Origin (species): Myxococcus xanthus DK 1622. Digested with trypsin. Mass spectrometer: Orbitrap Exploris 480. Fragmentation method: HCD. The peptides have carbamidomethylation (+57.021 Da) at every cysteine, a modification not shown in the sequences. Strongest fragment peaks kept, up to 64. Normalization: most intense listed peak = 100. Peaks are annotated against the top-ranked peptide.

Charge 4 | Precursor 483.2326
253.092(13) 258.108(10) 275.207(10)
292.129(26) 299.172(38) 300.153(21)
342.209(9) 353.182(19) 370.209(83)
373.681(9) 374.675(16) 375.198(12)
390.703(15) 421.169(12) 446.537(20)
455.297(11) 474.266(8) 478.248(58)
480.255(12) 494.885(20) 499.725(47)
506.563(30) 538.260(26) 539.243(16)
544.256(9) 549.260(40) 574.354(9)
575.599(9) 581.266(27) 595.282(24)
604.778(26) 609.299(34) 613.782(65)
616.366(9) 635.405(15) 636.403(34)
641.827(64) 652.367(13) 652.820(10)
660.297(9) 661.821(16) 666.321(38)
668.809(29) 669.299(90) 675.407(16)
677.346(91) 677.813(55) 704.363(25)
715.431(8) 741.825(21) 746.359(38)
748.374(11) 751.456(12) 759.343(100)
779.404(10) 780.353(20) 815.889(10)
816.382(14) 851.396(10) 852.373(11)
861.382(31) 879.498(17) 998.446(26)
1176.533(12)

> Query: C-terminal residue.
It is arginine (R).

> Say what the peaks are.
375.20 is y3 +EAR | 538.26 is y4 +Y | 609.30 is y5 +A | 746.36 is y6 +H | 373.68 is y6^2 | 861.38 is y7 +D | 998.45 is y8 +H | 499.73 is y8^2 | 549.26 is y9^2 +V | 613.78 is y10^2 +E | 677.81 is y11^2 +Q | 759.34 is y12^2 +Y | 506.56 is y12^3 | 815.89 is y13^2 +L | 544.26 is y13^3 | 300.15 is b3 +AVE | 704.36 is b6 +LYQ | 604.78 is y10-H2O^2 | 668.81 is y11-H2O^2 | 669.30 is y11-NH3^2 | 816.38 is b7-NH3 | 253.09 is internal HD | 258.11 is internal QE | 292.13 is internal YQ | 421.17 is internal YQE

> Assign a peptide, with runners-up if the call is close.
AVELYQEVHDHAYEAR (99%)